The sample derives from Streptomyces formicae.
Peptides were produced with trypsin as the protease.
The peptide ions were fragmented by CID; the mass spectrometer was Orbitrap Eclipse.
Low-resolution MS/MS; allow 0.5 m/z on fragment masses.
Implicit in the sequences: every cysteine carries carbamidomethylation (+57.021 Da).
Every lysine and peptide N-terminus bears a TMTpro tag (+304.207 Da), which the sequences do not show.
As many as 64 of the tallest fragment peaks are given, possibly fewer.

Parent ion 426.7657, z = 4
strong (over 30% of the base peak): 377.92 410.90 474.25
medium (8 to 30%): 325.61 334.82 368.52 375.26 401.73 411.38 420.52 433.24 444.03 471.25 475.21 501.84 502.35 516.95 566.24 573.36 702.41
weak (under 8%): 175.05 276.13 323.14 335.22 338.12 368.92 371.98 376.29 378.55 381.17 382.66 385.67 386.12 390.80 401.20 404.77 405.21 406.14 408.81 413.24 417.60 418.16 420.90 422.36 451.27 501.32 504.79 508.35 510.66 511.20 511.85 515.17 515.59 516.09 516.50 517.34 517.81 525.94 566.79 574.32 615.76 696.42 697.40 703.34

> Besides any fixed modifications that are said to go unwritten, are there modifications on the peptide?
No.

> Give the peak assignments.
276.13 = y(2) +TR; 375.26 = y(3) +V; 474.25 = y(4) +V; 573.36 = y(5) +V; 702.41 = y(6) +E; 420.52 = y(7)²⁺ +H; 433.24 = b(3)²⁺ +AKG; 501.84 = b(4)²⁺ +H; 566.24 = b(5)²⁺ +E; 377.92 = b(5)³⁺; 410.90 = b(6)³⁺ +V; 444.03 = b(7)³⁺ or y(9)³⁺; 475.21 = y(4) isotope; 574.32 = y(5) isotope; 703.34 = y(6) isotope

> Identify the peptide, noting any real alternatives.
AKGHEVVVTR
Estimated confidence: confident, 99%

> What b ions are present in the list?
b3, b4, b5 and b6.